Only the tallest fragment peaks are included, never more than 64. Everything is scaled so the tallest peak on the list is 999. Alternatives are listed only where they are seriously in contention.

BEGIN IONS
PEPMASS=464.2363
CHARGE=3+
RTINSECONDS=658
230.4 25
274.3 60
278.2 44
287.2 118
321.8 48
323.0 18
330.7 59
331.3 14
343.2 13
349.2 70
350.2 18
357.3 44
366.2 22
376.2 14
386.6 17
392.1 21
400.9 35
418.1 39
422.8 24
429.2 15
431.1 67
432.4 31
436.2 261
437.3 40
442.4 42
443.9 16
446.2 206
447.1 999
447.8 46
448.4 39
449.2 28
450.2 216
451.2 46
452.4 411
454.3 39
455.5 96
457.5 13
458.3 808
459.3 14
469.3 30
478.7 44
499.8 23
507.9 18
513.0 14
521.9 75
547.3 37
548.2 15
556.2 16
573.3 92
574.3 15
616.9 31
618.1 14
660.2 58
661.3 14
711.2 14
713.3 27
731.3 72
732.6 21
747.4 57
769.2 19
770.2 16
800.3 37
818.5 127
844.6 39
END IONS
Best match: (+229.16)-YGPPSSHSSSR, probability 99%
PTMs: a TMT 6/10/11-plex tag on the N-terminus
Elemental formula: C56[13C]4H92N17[15N]O20
Error: +2.2 ppm
Protein match: Chymotrypsin-like elastase family member 3A (CELA3A, P09093)
Organism: Homo sapiens
Order not fixed by the main ion series: S9-R11
Fragment annotation: {"349.2": "y3 +SSR", "436.2": "y4 +S", "573.3": "y5 +H", "287.2": "y5++", "660.2": "y6 +S", "330.7": "y6++", "747.4": "y7 +S", "422.8": "y8++ +P", "499.8": "y10++ +GP", "450.2": "b2 +(+229.16)-YG", "547.3": "b3 +P", "731.3": "b5 +PS", "818.5": "b6 +S", "521.9": "b8++ +HS", "458.3": "precursor-H2O+++", "350.2": "y3 13C", "437.3": "y4 13C", "451.2": "b2 13C", "548.2": "b3 13C", "574.3": "y5 13C", "661.3": "y6 13C"}

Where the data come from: This sample is of Homo sapiens origin. The sample: run type: fraction series; material: hiPSC-derived pancreatic endocrine cells and adult pancreatic islets (mixed in TMT pool); extract: basic pH reversed-phase peptide fraction. Cleaved with trypsin. Spectra were acquired by CID fragmentation; the instrument was Orbitrap Fusion. Fragments were measured at unit resolution, so match them within 0.5 m/z.